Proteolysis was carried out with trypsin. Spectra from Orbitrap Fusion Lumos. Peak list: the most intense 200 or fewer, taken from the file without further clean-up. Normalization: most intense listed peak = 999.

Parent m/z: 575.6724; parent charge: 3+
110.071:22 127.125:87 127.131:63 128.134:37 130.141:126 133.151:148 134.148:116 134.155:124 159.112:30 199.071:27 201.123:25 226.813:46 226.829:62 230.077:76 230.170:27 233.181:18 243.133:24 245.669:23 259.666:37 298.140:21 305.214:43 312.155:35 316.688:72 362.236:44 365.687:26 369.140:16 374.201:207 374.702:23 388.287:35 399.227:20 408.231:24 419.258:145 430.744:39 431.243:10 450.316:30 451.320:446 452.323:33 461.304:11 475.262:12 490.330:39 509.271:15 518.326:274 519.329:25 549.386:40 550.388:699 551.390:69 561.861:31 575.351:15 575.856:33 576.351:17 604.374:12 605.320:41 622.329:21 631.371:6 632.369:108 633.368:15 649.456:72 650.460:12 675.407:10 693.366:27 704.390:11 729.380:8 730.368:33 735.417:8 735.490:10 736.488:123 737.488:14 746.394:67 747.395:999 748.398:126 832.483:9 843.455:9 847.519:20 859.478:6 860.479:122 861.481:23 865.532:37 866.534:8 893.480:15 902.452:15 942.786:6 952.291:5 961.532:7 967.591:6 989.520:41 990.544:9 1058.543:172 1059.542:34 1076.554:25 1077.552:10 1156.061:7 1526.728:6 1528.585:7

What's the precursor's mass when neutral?
M = (m/z − 1.00728) × 3 = 1723.995 Da.

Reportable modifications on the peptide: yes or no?
Yes, it has a TMTpro tag on the N-terminus and a TMTpro tag on K11.

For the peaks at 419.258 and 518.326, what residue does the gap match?
The step is 99.068; valine (V) has residue mass 99.068 and matches it.

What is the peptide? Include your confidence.
(tmtpro)-GGVNDLESVVK(tmtpro) - 99%

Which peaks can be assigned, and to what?
451.320 = y1, 550.388 = y2, 649.456 = y3, 736.488 = y4, 865.532 = y5, 362.236 = b1, 419.258 = b2, 518.326 = b3, 632.369 = b4, 747.395 = b5, 860.479 = b6, 989.520 = b7, 1076.554 = b8, 847.519 = y5-H2O, 729.380 = b5-H2O, 730.368 = b5-NH3, 843.455 = b6-NH3, 1058.543 = b8-H2O, 490.330 = a3, 604.374 = a4, 832.483 = a6, 961.532 = a7, 230.077 = int. ND, 243.133 = int. LE, 305.214 = cleaved tag, 127.125 = tag reporter, 127.131 = tag reporter, 128.134 = tag reporter, 130.141 = tag reporter, 133.151 = tag reporter, 134.148 = tag reporter, 134.155 = tag reporter, 452.323 = y1 isotope, 519.329 = b3 isotope, 551.390 = y2 isotope, 633.368 = b4 isotope, 650.460 = y3 isotope, 737.488 = y4 isotope, 748.398 = b5 isotope, 861.481 = b6 isotope, 866.534 = y5 isotope, 1059.542 = b8-H2O isotope, 1077.552 = b8 isotope
Likely also present: (tmtpro)-DANVESLAFATGAR, 3+, precursor 575.97. Ions: 475.262 = y5, 605.320 = b3, 622.329 = y6, 693.366 = y7, 704.390 = b4, 893.480 = y9